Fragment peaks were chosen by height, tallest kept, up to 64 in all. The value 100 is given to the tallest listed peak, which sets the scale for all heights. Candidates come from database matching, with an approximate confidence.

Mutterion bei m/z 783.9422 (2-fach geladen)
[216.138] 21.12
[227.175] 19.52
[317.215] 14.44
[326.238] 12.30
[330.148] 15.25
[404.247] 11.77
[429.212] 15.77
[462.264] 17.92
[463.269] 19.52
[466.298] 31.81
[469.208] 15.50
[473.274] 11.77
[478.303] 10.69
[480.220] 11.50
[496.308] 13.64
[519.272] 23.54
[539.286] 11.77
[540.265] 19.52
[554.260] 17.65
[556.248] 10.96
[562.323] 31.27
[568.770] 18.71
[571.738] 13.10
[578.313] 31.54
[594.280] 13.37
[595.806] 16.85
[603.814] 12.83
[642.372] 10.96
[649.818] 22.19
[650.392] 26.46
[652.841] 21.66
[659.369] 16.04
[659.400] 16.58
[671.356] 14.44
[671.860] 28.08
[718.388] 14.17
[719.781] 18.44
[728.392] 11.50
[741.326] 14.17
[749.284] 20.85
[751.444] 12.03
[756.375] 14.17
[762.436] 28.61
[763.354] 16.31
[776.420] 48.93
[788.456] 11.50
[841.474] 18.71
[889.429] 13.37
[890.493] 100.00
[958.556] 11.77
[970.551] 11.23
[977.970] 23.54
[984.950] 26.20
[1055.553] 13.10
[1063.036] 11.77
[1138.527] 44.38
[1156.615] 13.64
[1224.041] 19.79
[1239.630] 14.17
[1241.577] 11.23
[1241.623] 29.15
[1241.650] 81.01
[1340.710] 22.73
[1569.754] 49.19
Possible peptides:
#1 IIVSTYQSITGTGVK (prob. 0.90)
PTMs: none | Molecular formula: C70H119N17O23 | Precursor mass error: +2.2 ppm | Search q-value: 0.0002 | Measured neutral mass: 1565.870 Da
Peak assignments:
[216.138] 21.12 n/a
[227.175] 19.52 b(2)
[317.215] 14.44 n/a
[326.238] 12.30 b(3)
[330.148] 15.25 n/a
[404.247] 11.77 y(4)
[429.212] 15.77 n/a
[462.264] 17.92 n/a
[463.269] 19.52 n/a
[466.298] 31.81 n/a
[469.208] 15.50 n/a
[473.274] 11.77 n/a
[478.303] 10.69 n/a
[480.220] 11.50 n/a
[496.308] 13.64 b(5)-H2O
[519.272] 23.54 n/a
[539.286] 11.77 n/a
[540.265] 19.52 n/a
[554.260] 17.65 n/a
[556.248] 10.96 n/a
[562.323] 31.27 y(6)
[568.770] 18.71 n/a
[571.738] 13.10 n/a
[578.313] 31.54 n/a
[594.280] 13.37 n/a
[595.806] 16.85 n/a
[603.814] 12.83 n/a
[642.372] 10.96 n/a
[649.818] 22.19 n/a
[650.392] 26.46 n/a
[652.841] 21.66 n/a
[659.369] 16.04 b(6)-H2O
[659.400] 16.58 n/a
[671.356] 14.44 n/a
[671.860] 28.08 n/a
[718.388] 14.17 y(14)-H2O^2+
[719.781] 18.44 n/a
[728.392] 11.50 n/a
[741.326] 14.17 n/a
[749.284] 20.85 n/a
[751.444] 12.03 n/a
[756.375] 14.17 n/a
[762.436] 28.61 y(8)
[763.354] 16.31 n/a
[776.420] 48.93 n/a
[788.456] 11.50 n/a
[841.474] 18.71 n/a
[889.429] 13.37 n/a
[890.493] 100.00 y(9)
[958.556] 11.77 n/a
[970.551] 11.23 n/a
[977.970] 23.54 n/a
[984.950] 26.20 n/a
[1055.553] 13.10 n/a
[1063.036] 11.77 n/a
[1138.527] 44.38 n/a
[1156.615] 13.64 n/a
[1224.041] 19.79 n/a
[1239.630] 14.17 n/a
[1241.577] 11.23 n/a
[1241.623] 29.15 n/a
[1241.650] 81.01 y(12)
[1340.710] 22.73 y(13)
[1569.754] 49.19 n/a

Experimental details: This sample is of Flavobacterium johnsoniae origin. Recorded for this sample: medium: CYE medium. Proteins were cut into peptides with trypsin. Spectra were acquired on timsTOF Pro.